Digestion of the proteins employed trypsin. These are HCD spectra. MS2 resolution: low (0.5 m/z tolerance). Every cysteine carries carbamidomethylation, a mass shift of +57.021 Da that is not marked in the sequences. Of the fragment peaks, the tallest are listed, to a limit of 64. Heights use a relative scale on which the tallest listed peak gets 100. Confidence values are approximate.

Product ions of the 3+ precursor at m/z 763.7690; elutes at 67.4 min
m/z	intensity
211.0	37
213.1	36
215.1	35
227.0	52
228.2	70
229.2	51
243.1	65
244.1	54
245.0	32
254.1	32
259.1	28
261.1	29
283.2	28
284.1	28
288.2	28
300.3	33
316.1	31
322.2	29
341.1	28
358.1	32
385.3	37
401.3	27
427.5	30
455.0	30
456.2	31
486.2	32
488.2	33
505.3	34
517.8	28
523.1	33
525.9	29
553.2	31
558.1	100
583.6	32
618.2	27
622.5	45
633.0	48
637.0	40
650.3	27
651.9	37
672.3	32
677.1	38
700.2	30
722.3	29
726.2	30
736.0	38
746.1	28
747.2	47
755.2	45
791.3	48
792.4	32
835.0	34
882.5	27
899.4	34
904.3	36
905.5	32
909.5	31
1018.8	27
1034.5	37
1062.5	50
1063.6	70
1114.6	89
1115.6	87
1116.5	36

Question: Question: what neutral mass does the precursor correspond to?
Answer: Taking the proton mass 1.00728 off the m/z and then multiplying by 3 gives 2288.285 Da.

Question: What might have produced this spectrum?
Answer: LNLSDKDLYIPLINFELLR 99%

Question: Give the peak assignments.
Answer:
ion	m/z
b2	228.2
y2	288.2
b3	341.1
y3	401.3
y9^2	558.1
b11^2	637.0
y16^3	650.3
y5	677.1
y18^3	726.2
y6	791.3
b8-NH3	882.5
b8	899.4
y7	904.3
b9	1062.5
y9	1114.6

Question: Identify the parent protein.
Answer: SPbeta prophage-derived uncharacterized protein YorC (yorC, O31910), residues 20 to 38.

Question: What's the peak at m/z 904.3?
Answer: The signal at m/z 904.3 corresponds to y7, namely the last 7 residues (INFELLR), charge 1+.

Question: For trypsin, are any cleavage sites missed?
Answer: 1, on the C-terminal side of K6.

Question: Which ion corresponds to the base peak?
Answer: You are looking at y9^2 at m/z 558.1, which corresponds to the last 9 residues (PLINFELLR), charge 2+.